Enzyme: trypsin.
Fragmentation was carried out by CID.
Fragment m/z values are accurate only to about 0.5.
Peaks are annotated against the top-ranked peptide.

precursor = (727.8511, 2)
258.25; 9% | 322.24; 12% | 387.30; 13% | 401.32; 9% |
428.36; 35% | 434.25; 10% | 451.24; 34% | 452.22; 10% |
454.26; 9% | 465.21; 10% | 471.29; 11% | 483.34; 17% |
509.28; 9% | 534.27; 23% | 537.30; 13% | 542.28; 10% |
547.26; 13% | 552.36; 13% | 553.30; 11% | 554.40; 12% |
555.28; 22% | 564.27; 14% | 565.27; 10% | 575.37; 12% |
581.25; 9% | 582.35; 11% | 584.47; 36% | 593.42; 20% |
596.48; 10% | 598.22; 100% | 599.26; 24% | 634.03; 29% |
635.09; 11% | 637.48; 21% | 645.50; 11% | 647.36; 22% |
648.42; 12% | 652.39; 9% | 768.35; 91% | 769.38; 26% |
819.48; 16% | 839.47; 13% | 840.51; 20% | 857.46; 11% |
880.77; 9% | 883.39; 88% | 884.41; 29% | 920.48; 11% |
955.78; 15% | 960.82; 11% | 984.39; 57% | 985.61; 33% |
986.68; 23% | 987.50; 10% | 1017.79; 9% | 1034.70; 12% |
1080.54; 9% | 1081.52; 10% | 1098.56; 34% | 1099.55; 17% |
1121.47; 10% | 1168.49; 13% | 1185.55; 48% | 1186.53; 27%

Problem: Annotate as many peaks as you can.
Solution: y2 = 322.24; y3 = 451.24; y3 M+1 = 452.22; b5-NH3 = 454.26; b5 = 471.29; b6-NH3 = 555.28; y4-NH3 = 581.25; y10++ = 593.42; y4 = 598.22; y4 M+1 = 599.26; y6 = 768.35; y6 M+1 = 769.38; b9-H2O = 839.47; b9 = 857.46; y7 = 883.39; y7 M+1 = 884.41; y8 = 984.39; y9 = 1098.56; y9 M+1 = 1099.55; y10-NH3 = 1168.49; y10 = 1185.55; y10 M+1 = 1186.53

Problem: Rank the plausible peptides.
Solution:
1. LGVSNTDGLFEM(ox)R, very strong

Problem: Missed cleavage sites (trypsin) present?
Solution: No.

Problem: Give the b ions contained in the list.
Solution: b5 and b9.

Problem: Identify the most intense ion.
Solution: The ion at m/z 598.22 is y4, corresponding to the last 4 residues (FEMR), charge 1+.

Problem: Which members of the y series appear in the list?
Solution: y2, y3, y4, y6, y7, y8, y9 and y10.